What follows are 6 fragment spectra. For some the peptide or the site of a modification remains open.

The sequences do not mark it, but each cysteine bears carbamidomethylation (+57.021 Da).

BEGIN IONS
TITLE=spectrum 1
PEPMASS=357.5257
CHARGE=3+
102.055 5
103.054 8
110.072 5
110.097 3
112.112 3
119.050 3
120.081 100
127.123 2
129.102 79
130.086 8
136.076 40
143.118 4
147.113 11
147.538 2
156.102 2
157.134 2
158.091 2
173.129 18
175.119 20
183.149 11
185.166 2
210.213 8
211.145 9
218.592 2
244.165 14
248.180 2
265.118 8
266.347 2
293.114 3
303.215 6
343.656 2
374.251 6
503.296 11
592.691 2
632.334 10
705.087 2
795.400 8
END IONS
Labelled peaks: y1 (175.119) | y2 (303.215) | y3 (374.251) | y4 (503.296) | y5 (632.334) | y6 (795.400) | y1-NH3 (158.091) | int YE-CO (265.118) | int YE (293.114) | immonium E (102.055) | immonium F (120.081) | immonium Y (136.076)
Call: FKYEEAKR [secure]

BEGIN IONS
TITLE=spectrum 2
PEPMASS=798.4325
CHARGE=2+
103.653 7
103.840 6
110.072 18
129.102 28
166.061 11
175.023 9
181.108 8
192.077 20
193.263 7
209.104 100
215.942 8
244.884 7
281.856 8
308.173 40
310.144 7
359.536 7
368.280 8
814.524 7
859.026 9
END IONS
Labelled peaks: b2 (209.104) | b3 (308.173) | y1-H2O (129.102) | a2 (181.108) | immonium H (110.072)
Call: AHVAGVAM[Oxidation]GLILEGNK [uncertain]

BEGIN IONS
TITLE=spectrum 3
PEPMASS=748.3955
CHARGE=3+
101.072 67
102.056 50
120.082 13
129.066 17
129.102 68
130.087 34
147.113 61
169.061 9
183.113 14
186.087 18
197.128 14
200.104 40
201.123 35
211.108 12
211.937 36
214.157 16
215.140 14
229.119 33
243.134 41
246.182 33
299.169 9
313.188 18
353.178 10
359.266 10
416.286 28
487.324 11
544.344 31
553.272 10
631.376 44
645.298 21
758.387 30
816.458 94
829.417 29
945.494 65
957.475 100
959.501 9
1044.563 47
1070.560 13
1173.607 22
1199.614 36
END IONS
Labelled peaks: y1 (147.113) | y2 (246.182) | y3 (359.266) | y4 (416.286) | y5 (487.324) | y6 (544.344) | y7 (631.376) | y9 (816.458) | y10 (945.494) | y11 (1044.563) | y12 (1173.607) | b5 (645.298) | b6 (758.387) | b7 (829.417) | b8 (957.475) | b9 (1070.560) | b10 (1199.614) | y1-H2O (129.102) | y1-NH3 (130.087) | b3-NH3 2+ (186.087) | int GA (129.066) | int AQ (200.104) | int EV-CO (201.123) | int EV-H2O (211.108) | int IE-CO (215.140) | int EV (229.119) | int IE (243.134) | int GAGL (299.169) | int QLA (313.188) | immonium Q (101.072) | immonium E (102.056)
Call: KMQEQLAQIEVEGQSGAGLVK [secure]

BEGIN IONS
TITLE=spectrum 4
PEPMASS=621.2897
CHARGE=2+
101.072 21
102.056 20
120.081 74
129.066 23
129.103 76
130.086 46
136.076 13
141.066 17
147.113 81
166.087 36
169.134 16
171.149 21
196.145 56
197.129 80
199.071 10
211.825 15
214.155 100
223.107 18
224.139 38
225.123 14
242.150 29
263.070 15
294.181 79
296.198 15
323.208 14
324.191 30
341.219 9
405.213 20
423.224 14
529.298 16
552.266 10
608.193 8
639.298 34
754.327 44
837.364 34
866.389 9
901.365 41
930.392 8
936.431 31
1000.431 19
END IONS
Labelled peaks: y1 (147.113) | y2 (294.181) | y3 (423.224) | y4 (552.266) | y5 (639.298) | y6 (754.327) | y7 (901.365) | y8 (1000.431) | b2 (242.150) | b3 (341.219) | y1-H2O (129.103) | y1-NH3 (130.086) | y3-H2O (405.213) | y7-CH4SO (837.364) | y8-CH4SO (936.431) | b2-H2O (224.139) | b2-NH3 (225.123) | b3-H2O (323.208) | b3-NH3 (324.191) | b8-H2O (930.392) | a1 (101.072) | a2 (214.155) | int M[Oxidation]D (263.070) | immonium E (102.056) | immonium F (120.081)
Call: QLVM[Oxidation]DSEEFK [secure]

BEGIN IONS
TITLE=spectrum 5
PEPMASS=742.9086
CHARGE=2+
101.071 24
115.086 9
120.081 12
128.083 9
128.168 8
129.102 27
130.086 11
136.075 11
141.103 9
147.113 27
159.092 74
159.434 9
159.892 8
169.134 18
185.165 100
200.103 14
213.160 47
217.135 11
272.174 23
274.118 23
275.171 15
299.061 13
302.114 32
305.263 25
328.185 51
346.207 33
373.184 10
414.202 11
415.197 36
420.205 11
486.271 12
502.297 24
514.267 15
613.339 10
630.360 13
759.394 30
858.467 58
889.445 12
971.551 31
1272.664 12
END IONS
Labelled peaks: y1 (147.113) | y2 (275.171) | y3 (346.207) | y5 (502.297) | y6 (630.360) | y7 (759.394) | y8 (858.467) | y9 (971.551) | y11 (1272.664) | b2 (213.160) | b3 (328.185) | b4 (514.267) | y1-H2O (129.102) | y1-NH3 (130.086) | y6-NH3 (613.339) | a2 (185.165) | a4 (486.271) | int AQ (200.103) | int DW-CO (274.118) | int DW (302.114) | int LDW (415.197) | immonium Q (101.071) | immonium W (159.092)
Call: VLDWLVEQGVAQK [secure]

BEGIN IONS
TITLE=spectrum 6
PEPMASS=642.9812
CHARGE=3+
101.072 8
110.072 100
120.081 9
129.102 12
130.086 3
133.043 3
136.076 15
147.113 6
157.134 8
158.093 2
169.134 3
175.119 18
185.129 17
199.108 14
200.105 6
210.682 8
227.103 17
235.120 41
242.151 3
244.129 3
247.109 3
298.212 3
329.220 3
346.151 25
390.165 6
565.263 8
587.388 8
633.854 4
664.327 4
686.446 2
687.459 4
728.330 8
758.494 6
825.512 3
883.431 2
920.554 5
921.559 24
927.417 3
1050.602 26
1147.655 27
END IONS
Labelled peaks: y1 (147.113) | y5 (565.263) | y6 (728.330) | y8 (927.417) | b2 (185.129) | b3 (298.212) | y1-H2O (129.102) | y1-NH3 (130.086) | y3-CH4SO (329.220) | y6-CH4SO (664.327) | b10-H2O (883.431) | a2 (157.134) | immonium Q (101.072) | immonium Y (136.076)
Call: IAIAGPM[Oxidation]SGSVAQYGDM[Oxidation]VK [probable]

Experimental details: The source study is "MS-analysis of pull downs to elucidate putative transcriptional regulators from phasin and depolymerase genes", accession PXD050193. Sample organism: Cupriavidus necator H16. Promoter pull-down assays with crude protein extracts of a Ralstonia eutropha (Cupriavidus necator) H16-derived PHA copolymer-producing strain were used to find putative transcriptional regulators of the phasin gene phaP1 and the depolymerase genes phaZ3 and phaZ5. Extracts came from the growth phase (24 h, basal PHA) and the PHA-accumulation phase (72 h) on canola oil. Biotinylated promoter DNA on streptavidin magnetic beads pulled down proteins from French-press lysates. Eluates were separated by SDS-PAGE, then in-gel reduced, alkylated and trypsin-digested, and desalted on C18 StageTips. Analysis used a 50 cm C18 nanoLC column on a Q Exactive HF, DDA top10 HCD. The peptides come from proteins digested with trypsin. The experiment used Q Exactive HF as its mass spectrometer. The software merged each recognised isotope cluster into one peak at charge 1.